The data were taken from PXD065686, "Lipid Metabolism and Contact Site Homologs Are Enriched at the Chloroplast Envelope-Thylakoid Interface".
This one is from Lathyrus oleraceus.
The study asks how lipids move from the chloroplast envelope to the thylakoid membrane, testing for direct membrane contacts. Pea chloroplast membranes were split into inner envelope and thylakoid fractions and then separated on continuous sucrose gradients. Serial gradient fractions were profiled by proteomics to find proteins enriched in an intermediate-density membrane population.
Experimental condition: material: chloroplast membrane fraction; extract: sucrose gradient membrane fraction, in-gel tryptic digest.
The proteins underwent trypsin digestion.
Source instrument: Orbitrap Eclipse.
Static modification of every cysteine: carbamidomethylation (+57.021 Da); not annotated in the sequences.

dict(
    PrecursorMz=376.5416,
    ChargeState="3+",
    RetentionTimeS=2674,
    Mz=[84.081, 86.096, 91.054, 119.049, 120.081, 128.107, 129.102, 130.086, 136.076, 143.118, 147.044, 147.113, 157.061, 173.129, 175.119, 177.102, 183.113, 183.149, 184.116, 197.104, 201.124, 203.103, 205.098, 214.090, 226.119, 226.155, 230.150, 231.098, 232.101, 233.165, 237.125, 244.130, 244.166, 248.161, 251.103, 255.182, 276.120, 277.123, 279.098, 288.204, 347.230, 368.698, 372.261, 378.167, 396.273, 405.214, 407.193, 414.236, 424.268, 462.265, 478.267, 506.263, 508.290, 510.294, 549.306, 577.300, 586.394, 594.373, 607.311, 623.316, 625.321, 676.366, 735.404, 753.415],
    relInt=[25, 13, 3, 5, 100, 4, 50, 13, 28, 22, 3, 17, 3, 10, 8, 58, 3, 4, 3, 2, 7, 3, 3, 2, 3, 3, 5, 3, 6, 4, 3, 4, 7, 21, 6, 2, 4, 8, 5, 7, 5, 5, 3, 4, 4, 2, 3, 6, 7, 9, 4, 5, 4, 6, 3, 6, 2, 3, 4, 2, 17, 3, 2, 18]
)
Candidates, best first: {"GFGLKDYVTK": 0.99}
Modifications: none
Molecular formula: C53H82N12O15
Error: +0.6 ppm
Matched intensity: 74%
Bonds covered: 7 of 9
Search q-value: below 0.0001
Neutral mass: 1126.603 Da
Stretches of unproven order: G1-F2, G3-L4
Peaks accounted for: 84.081 immonium K-17 | 86.096 immonium L/I | 120.081 immonium F | 129.102 y1-18 | 130.086 y1-17 | 136.076 immonium Y | 147.113 y1 | 173.129 int VT-28 | 177.102 a2 | 183.113 int VT-18 | 201.124 int VT | 205.098 b2 | 230.150 y2-18 | 244.130 int KD | 248.161 y2 | 251.103 int DY-28 | 279.098 int DY | 347.230 y3 | 368.698 y6-17^2 | 378.167 int DYV | 407.193 int KDY | 414.236 int GLKD | 462.265 y8^2 | 506.263 int KDYV | 510.294 y4 | 607.311 y5-18 | 625.321 y5 | 735.404 y6-18 | 753.415 y6